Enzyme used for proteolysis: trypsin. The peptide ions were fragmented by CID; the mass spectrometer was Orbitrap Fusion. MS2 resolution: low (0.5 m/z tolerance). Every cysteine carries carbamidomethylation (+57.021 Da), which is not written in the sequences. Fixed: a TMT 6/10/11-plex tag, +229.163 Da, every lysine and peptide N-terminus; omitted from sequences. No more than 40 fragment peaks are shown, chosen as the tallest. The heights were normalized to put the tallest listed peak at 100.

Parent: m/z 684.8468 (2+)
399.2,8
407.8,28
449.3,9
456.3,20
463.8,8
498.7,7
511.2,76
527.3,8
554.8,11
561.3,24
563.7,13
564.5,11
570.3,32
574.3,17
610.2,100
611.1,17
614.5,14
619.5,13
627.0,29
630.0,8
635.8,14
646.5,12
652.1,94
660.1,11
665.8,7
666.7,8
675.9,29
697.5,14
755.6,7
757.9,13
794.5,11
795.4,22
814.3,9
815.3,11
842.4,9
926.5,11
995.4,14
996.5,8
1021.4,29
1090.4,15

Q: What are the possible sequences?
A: LLAST[Phospho]PESEL 95%

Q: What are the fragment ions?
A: 456.3 -> b2; 527.3 -> b3; 574.3 -> y5; 614.5 -> b4; 675.9 -> precursor-H2O^2+; 697.5 -> b5-H3PO4; 794.5 -> b6-H3PO4; 795.4 -> b5; 815.3 -> y8-H3PO4; 842.4 -> y7; 1021.4 -> b7; 1090.4 -> b8-H2O

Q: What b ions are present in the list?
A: b2, b3, b4, b5 and b7.

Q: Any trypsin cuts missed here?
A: No, none.

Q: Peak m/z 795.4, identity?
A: The ion at m/z 795.4 is b5, corresponding to the first 5 residues (LLAST), charge 1+.